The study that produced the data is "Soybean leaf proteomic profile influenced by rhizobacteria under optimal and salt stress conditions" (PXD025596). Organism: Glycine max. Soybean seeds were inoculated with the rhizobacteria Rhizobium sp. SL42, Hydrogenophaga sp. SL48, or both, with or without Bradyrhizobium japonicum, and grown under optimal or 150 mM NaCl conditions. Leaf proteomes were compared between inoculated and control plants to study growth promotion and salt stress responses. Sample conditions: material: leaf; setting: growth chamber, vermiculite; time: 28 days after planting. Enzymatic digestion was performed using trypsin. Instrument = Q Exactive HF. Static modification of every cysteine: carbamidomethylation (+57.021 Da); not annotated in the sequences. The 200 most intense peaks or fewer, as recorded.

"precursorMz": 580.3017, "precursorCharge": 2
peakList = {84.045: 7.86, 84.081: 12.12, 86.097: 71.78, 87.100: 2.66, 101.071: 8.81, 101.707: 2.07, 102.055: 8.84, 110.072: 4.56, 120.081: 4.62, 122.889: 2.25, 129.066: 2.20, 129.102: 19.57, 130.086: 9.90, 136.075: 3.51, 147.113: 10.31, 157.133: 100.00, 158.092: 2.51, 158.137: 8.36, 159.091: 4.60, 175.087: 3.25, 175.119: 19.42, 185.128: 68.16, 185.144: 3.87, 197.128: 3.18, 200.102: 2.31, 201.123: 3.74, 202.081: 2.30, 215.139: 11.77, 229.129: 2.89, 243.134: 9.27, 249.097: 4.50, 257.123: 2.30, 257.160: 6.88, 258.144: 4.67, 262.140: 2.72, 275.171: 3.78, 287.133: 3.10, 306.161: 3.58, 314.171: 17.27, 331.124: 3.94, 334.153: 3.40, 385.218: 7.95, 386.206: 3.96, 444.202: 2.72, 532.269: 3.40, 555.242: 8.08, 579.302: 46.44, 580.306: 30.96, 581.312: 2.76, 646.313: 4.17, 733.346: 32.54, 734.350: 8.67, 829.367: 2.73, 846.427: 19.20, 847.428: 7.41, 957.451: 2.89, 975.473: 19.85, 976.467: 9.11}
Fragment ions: 147.113 y1 +K; 275.171 y2 +Q; 532.269 y4 +EQ; 646.313 y5 +N; 733.346 y6 +S; 846.427 y7 +L; 975.473 y8 +E; 185.128 b2 +AL; 314.171 b3 +E; 129.102 y1-18; 130.086 y1-17; 257.160 y2-18; 258.144 y2-17; 385.218 y3-18; 386.206 y3-17; 157.133 a2; 201.123 int(LS); 202.081 int(SN); 215.139 int(LE-28); 229.129 int(QQ-28); 243.134 int(LE); 257.123 int(QQ); 331.124 int(SNE); 84.045 immonium E-18; 84.081 immonium K-17; 86.097 immonium L/I; 101.071 immonium Q; 102.055 immonium E; 87.100 immonium L/I M+1; 158.137 a2 M+1; 734.350 y6 M+1; 847.428 y7 M+1; 976.467 y8 M+1
Plausible peptides:
1. ALELSNEQQK - 99%
Modifications: none; Chemical formula: C48H82N14O19; Calculated mass: 1158.5881 Da; Precursor mass error: +0.7 ppm; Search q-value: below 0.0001; Measured neutral mass: 1158.589 Da